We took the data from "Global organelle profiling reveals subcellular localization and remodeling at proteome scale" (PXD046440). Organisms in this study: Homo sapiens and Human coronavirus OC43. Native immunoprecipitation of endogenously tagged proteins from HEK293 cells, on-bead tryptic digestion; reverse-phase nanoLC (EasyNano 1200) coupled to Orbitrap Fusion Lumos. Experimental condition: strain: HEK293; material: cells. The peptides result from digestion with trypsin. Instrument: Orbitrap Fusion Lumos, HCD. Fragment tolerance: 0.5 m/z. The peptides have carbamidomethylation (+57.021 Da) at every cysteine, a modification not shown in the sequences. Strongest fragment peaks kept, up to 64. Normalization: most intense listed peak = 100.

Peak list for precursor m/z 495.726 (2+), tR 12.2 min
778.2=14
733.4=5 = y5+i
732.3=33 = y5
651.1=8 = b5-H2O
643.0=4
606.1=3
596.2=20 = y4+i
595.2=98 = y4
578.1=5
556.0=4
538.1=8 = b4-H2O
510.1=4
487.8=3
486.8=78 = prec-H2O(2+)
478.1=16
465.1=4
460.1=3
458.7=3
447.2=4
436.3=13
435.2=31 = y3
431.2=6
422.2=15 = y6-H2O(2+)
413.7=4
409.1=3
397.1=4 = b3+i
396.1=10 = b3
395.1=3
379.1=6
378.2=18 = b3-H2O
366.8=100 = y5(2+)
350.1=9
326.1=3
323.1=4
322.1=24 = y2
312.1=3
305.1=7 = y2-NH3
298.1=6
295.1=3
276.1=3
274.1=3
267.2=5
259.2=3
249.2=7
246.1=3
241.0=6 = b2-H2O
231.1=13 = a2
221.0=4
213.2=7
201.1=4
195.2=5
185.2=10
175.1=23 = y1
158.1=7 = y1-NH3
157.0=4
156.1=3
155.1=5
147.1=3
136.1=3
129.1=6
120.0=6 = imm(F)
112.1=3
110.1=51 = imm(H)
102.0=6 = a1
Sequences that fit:
- EEHCIFR 99%
Modified residues: only the fixed ones
Matched intensity: 73%
Protein match: Kinesin-like protein KIF1B (KIF1B, O60333)
Location: 578-584
Species: Homo sapiens
Observed mass: 989.437 Da
Stretches of unproven order: none